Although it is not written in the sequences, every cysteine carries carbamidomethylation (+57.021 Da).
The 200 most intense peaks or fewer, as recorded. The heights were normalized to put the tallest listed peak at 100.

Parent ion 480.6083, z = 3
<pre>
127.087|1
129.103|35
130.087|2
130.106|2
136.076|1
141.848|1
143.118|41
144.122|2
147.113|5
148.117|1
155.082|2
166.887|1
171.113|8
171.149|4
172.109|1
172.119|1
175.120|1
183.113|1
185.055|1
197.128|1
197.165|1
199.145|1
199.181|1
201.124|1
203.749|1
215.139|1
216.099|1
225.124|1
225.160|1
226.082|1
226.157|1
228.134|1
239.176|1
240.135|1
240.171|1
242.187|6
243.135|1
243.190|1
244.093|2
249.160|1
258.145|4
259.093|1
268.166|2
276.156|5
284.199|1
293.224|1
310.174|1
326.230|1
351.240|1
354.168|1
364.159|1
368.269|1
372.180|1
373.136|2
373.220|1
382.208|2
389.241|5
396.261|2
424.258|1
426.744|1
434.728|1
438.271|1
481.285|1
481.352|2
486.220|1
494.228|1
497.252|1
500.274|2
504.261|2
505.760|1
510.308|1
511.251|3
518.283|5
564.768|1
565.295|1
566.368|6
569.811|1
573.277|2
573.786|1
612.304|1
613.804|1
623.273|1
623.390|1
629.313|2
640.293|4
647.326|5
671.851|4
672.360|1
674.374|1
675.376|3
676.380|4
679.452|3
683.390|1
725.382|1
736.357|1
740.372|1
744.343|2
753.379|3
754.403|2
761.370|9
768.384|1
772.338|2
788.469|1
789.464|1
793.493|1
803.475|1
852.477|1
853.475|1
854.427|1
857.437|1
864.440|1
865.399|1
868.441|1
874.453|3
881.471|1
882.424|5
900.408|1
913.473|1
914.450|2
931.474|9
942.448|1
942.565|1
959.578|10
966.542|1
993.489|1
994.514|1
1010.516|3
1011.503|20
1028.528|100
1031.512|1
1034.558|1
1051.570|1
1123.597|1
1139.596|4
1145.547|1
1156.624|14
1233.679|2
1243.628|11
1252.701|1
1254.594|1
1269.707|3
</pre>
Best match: GLLKPGLNEEIEK
Match confidence: 0.99
Modified residues: none; Theoretical neutral mass: 1438.8031 Da; Error: -0.1 ppm; Explained intensity: 77%; Species: Trichoplusia ni; Residues whose order the peaks leave open: G1-L2
Fragment assignments:
- 127.087: internal PG-CO
- 129.103: y1-H2O
- 130.087: y1-NH3
- 130.106: y1-H2O iso1
- 143.118: a2
- 144.122: a2 iso1
- 147.113: y1
- 148.117: y1 iso1
- 155.082: internal PG
- 171.113: b2
- 172.119: b2 iso1
- 215.139: internal EI-CO
- 216.099: internal NE-CO
- 225.124: internal EI-H2O
- 226.082: internal NE-H2O
- 226.157: internal KP
- 228.134: internal LN
- 242.187: internal LK
- 243.135: internal EI
- 243.190: internal LK iso1
- 244.093: internal NE
- 258.145: y2-H2O
- 259.093: internal EE
- 268.166: internal PGL
- 276.156: y2
- 284.199: b3
- 372.180: y6-H2O 2+
- 373.136: internal NEE
- 382.208: internal PGLN
- 389.241: y3
- 396.261: internal LKPG
- 486.220: internal LNEE
- 500.274: y4-H2O
- 505.760: y9-H2O 2+
- 511.251: internal PGLNE
- 518.283: y4
- 566.368: b6
- 569.811: y10-H2O 2+
- 629.313: y5-H2O
- 640.293: internal PGLNEE
- 647.326: y5
- 679.452: b7
- 683.390: y12-NH3 2+
- 744.343: y6-NH3
- 761.370: y6
- 793.493: b8
- 874.453: y7
- 913.473: y8-H2O
- 914.450: y8-NH3
- 931.474: y8
- 1010.516: y9-H2O
- 1011.503: y9-NH3
- 1028.528: y9
- 1034.558: b10-NH3
- 1139.596: y10-NH3
- 1156.624: y10
- 1269.707: y11

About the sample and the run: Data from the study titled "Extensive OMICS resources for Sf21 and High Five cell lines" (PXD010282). The study's record names Spodoptera frugiperda and Trichoplusia ni. Proteogenomic resource study building genome assemblies and gene predictions for the insect cell lines Sf21 (Spodoptera frugiperda) and High Five (Trichoplusia ni). Deep proteomes of each cell line were acquired to validate predicted genes; there is no experimental treatment. Experimental condition: strain: High Five; material: cells; extract: tryptic peptides, high pH reversed-phase prefractionated; method: MaxQuant Andromeda peak list, HCD FTMS. Protease used: trypsin. Peaks come from MaxQuant's processed lists, in which most multiply charged fragments are given as 1+.